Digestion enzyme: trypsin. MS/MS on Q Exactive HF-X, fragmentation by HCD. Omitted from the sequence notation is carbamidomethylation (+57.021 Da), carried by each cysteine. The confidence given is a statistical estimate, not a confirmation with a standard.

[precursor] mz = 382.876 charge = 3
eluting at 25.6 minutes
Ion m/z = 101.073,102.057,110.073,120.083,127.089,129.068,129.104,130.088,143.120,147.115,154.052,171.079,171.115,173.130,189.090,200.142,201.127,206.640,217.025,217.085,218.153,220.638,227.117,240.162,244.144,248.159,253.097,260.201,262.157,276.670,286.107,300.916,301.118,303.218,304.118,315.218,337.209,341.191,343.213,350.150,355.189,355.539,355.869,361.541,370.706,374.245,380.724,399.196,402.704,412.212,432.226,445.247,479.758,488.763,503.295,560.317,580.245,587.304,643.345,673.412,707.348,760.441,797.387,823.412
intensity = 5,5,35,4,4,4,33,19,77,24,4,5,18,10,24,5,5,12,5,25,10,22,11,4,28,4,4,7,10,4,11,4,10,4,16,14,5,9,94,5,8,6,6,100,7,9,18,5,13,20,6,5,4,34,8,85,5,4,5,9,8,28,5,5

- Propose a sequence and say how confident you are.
  SRVPM[+15.9949]GENLK - 0.99

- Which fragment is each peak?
  361.54 (precursor-CH4SO+++), 343.21 (b3), 560.32 (y5), 129.10 (y1-H2O), 244.14 (b2), 147.12 (y1), 220.64 (b4++), 130.09 (y1-NH3), 315.22 (a3), 402.70 (y7++), 227.12 (b2-NH3), 301.12 (internal GEN), 374.25 (y3), 707.35 (y6), 260.20 (y2), 370.71 (y7-CH4SO++), 102.06 (E immonium), 823.41 (b8-CH4SO), 643.35 (y6-CH4SO), 587.30 (b5)

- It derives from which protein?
  2,3-bisphosphoglycerate-dependent phosphoglycerate mutase (gpmA, A0AAW9K2P9, Carnobacterium maltaromaticum), residues 143 to 152.

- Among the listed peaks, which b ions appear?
  b2, b3, b4 and b5.